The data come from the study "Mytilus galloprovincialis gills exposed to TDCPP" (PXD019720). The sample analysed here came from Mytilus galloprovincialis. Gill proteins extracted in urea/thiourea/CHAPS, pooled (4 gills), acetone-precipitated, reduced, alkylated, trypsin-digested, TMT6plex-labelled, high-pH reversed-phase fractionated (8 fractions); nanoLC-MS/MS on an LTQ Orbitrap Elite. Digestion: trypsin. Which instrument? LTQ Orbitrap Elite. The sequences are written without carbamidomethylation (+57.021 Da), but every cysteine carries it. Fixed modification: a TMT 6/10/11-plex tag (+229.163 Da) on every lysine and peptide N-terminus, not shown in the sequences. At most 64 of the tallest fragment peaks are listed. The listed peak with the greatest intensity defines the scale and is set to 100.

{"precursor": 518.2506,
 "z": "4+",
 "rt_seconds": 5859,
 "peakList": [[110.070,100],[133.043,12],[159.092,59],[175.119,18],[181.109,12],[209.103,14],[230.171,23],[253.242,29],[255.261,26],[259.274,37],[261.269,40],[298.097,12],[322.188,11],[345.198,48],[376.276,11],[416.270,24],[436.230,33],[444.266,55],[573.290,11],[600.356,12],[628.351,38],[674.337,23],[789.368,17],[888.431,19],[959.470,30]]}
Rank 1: DVPSWCHAVDTHNFR - 99%
Modified residues: only the fixed ones
Elemental formula: C88[13C]4H133N26[15N]O26S
Theoretical neutral mass: 2068.9740 Da
Precursor mass error: -0.4 ppm
Intensity explained: 80%
Cleavages seen: 11 of 14
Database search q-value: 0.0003
Protein match: Cilia- and flagella-associated protein 46 (MGAL_10B045638, A0A8B6CHP5)
Protein positions: 2623-2637
Species: Mytilus galloprovincialis
Observed mass: 2068.973 Da
Fragment ions: 110.070 -> immonium H | 133.043 -> immonium C(cam) | 159.092 -> immonium W | 175.119 -> y1 | 181.109 -> int HA-CO | 209.103 -> int HA | 230.171 -> tag ion | 298.097 -> int CH | 322.188 -> y2 | 345.198 -> b1 | 416.270 -> a2 | 436.230 -> y3 | 444.266 -> b2 | 573.290 -> y4 | 600.356 -> a4 | 628.351 -> b4 | 674.337 -> y5 | 789.368 -> y6 | 888.431 -> y7 | 959.470 -> y8